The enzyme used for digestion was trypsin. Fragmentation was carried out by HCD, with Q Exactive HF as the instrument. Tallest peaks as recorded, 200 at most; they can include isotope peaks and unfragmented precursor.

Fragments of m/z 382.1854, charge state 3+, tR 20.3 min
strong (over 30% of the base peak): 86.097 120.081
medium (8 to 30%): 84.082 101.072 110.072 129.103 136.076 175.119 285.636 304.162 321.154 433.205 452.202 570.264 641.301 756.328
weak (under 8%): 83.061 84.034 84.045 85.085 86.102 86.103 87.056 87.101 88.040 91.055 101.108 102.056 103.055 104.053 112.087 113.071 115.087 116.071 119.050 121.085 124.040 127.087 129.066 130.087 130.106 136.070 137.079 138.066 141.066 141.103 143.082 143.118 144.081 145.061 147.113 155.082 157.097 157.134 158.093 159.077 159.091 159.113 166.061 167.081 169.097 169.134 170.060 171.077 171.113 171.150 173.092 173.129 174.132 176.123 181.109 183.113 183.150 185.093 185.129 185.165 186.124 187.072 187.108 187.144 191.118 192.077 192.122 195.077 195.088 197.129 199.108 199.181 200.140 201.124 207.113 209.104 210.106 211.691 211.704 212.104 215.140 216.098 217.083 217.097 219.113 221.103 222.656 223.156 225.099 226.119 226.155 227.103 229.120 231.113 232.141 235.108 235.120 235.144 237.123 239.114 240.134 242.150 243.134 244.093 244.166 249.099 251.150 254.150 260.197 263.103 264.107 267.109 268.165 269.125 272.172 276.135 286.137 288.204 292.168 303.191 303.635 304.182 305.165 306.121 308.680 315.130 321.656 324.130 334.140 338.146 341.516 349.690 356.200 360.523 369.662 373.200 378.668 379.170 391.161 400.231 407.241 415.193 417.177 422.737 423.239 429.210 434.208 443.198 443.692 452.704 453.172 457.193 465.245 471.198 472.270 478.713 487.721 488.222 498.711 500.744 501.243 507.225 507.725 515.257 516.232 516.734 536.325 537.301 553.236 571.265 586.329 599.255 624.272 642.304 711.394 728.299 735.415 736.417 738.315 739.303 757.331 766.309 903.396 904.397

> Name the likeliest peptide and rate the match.
#1 IGAFDAHEER: confident, 99%

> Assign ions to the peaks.
175.119 → y1
304.162 → y2
433.205 → y3
570.264 → y4
285.636 → y4^2
641.301 → y5
321.154 → y5^2
756.328 → y6
378.668 → y6^2
903.396 → y7
452.202 → y7^2
487.721 → y8^2
516.232 → y9^2
171.113 → b2
242.150 → b3
158.093 → y1-17
415.193 → y3-18
553.236 → y4-17
624.272 → y5-17
738.315 → y6-18
739.303 → y6-17
369.662 → y6-18^2
443.198 → y7-18^2
443.692 → y7-17^2
478.713 → y8-18^2
507.225 → y9-18^2
143.118 → a2
101.072 → internal-GA-28
129.066 → internal-GA
159.077 → internal-DA-28
181.109 → internal-AH-28
187.072 → internal-DA
191.118 → internal-AF-28
209.104 → internal-AH
219.113 → internal-AF
235.108 → internal-FD-28
239.114 → internal-HE-28
249.099 → internal-HE-18
263.103 → internal-FD
267.109 → internal-HE
276.135 → internal-GAF
324.130 → internal-DAH
334.140 → internal-AFD
338.146 → internal-AHE
391.161 → internal-GAFD
453.172 → internal-DAHE
471.198 → internal-FDAH
84.045 → imm E-18
86.097 → imm L/I
88.040 → imm D
102.056 → imm E
110.072 → imm H
112.087 → imm R-17
120.081 → imm F
121.085 → imm F isotope
176.123 → y1 isotope
192.122 → internal-AF-28 isotope
210.106 → internal-AH isotope
264.107 → internal-FD isotope
286.137 → y4^2 isotope
305.165 → y2 isotope
321.656 → y5^2 isotope
379.170 → y6^2 isotope
434.208 → y3 isotope
452.704 → y7^2 isotope
488.222 → y8^2 isotope
507.725 → y9-18^2 isotope
516.734 → y9^2 isotope
571.265 → y4 isotope
642.304 → y5 isotope
757.331 → y6 isotope
904.397 → y7 isotope

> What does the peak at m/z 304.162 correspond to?
At m/z 304.162 the ion is y2, which denotes the last 2 residues (ER), charge 1+.

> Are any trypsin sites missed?
The peptide contains none.